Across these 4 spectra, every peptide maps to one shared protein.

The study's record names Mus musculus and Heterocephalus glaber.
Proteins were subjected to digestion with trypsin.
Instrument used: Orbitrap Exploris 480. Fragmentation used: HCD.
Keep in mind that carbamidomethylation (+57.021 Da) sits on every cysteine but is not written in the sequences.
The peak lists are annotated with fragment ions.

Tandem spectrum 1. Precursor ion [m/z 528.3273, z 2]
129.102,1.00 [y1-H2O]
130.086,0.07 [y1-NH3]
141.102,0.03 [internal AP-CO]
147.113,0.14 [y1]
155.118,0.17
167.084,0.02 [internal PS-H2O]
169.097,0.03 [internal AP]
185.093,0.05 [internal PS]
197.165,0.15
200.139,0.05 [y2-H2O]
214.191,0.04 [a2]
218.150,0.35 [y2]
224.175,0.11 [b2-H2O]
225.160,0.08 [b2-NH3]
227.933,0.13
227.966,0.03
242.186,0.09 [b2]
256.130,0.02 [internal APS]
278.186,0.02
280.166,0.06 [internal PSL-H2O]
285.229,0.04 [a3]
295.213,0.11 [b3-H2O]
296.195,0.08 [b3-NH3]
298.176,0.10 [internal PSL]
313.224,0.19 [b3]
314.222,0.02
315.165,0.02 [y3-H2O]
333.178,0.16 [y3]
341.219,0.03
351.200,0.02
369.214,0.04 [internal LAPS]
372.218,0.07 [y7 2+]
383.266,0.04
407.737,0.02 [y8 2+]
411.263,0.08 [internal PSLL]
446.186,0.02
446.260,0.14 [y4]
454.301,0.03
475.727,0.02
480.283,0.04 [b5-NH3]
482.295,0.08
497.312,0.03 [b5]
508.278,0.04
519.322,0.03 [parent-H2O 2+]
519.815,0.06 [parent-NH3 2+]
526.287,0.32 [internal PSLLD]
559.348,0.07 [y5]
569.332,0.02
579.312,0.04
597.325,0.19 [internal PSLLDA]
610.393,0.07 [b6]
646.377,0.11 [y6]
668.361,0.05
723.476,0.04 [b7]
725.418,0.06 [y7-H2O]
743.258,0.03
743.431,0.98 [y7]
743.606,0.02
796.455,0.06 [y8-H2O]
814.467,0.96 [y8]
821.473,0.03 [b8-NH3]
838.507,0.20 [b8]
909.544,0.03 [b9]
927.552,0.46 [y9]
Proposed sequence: KLAPSLLDAK (99%)

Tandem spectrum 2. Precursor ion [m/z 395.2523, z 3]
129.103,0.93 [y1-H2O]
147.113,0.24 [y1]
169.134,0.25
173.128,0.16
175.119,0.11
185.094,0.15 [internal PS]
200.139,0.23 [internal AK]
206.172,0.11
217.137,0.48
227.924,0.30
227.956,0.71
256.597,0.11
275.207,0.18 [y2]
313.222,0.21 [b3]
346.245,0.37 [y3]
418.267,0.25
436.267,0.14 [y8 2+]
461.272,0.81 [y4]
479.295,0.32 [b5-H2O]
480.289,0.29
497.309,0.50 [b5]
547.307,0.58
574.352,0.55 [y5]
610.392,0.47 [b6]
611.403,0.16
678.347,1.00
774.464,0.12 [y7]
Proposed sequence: KLAPSLLDAKK (99%)

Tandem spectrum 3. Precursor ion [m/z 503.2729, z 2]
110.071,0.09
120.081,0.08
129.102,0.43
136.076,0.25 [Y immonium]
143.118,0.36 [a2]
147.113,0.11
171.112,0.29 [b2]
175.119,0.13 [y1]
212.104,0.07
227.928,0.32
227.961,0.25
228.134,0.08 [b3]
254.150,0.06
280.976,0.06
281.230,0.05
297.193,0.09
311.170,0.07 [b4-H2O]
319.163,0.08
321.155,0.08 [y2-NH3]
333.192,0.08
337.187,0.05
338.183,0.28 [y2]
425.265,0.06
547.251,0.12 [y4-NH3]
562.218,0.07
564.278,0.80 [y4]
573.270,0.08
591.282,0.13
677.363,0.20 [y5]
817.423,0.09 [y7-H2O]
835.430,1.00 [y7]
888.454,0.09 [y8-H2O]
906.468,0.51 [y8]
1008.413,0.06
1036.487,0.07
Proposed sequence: VAGTLPEYR (99%)

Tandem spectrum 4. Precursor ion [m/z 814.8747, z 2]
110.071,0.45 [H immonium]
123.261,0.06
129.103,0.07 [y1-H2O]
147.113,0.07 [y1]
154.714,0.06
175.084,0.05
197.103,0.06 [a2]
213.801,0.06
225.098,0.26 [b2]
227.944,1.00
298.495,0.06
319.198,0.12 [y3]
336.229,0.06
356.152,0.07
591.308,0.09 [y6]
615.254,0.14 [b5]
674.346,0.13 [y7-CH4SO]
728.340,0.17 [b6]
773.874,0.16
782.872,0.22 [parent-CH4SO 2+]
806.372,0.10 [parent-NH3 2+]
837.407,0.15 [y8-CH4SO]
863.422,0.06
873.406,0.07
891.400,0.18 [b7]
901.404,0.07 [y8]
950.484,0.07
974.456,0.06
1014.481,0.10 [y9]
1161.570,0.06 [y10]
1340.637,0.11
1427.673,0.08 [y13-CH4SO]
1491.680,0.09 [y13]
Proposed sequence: HSENFLYM[Oxidation]GSQTAK (99%)

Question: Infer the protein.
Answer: Glycine N-acyltransferase-like protein (LOC101711412, G5AP41, Heterocephalus glaber).

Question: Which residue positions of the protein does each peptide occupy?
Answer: HSENFLYMGSQTAK (127-140), KLAPSLLDAK (141-150), KLAPSLLDAKK (141-151), VAGTLPEYR (229-237).

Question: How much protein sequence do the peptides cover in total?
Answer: The peptides cover 34 of the 295 residues, i.e. 12%.